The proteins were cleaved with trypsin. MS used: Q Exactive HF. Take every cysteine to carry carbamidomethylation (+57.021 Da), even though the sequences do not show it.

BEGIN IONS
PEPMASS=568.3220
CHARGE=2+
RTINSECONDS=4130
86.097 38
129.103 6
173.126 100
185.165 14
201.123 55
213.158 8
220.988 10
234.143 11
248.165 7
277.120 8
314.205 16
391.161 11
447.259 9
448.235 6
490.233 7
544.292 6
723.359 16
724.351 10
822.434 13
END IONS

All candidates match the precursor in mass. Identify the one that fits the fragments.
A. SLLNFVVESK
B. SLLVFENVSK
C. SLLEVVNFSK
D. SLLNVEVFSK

Selected: B, SLLVFENVSK.

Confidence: very high
Peaks accounted for: 173.126 is a2; 201.123 is b2; 86.097 is immonium L/I; 314.205 is b3; 723.359 is y6; 185.165 is internal LV-CO; 822.434 is y7; 234.143 is y2; 391.161 is internal FEN; 447.259 is y4; 213.158 is internal LV; 129.103 is y1-H2O